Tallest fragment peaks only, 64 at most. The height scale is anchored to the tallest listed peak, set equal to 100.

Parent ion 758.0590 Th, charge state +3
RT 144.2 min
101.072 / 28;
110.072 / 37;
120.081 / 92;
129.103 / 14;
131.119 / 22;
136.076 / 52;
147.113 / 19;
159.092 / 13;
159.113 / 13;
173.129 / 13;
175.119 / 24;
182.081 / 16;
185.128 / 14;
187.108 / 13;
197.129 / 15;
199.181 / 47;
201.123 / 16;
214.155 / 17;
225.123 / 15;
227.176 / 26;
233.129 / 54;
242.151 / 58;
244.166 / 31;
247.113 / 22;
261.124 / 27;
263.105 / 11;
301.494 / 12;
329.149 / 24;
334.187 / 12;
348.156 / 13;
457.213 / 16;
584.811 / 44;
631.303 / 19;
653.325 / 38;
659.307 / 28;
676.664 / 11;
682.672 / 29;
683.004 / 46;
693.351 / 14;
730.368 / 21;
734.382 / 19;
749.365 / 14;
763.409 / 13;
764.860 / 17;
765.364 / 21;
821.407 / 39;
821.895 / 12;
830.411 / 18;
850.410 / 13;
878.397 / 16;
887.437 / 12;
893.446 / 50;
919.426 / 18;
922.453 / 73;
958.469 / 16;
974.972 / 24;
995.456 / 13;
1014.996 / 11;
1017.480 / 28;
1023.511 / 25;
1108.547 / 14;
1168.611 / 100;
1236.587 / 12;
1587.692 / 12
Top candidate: ILPYSSTDQVPIQHELFER
Estimated probability: 0.90
Competing matches: none
Mods: none | Molecular formula: C103H158N26O32 | Calculated monoisotopic mass: 2271.1535 Da | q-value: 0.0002 | Order taken from the database: S5-V10, P11-I12, E15-E18
Interpreted peaks: y1 175.119 | y5 693.351 | y6 830.411 | y7 958.469 | y9 1168.611 | y9(2+) 584.811 | y15(2+) 893.446 | y16(2+) 974.972 | y17(2+) 1023.511 | y17(3+) 682.672 | b2 227.176 | y17-NH3(2+) 1014.996 | a2 199.181 | int. PYS 348.156 | immonium Q 101.072 | immonium H 110.072 | immonium F 120.081 | immonium Y 136.076 | y17(3+) 13C 683.004

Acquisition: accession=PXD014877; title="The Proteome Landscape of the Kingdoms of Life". The sample: organism: Gallus gallus; fraction: high-pH fraction 7. The proteins underwent trypsin digestion. Acquisition: HCD on Q Exactive.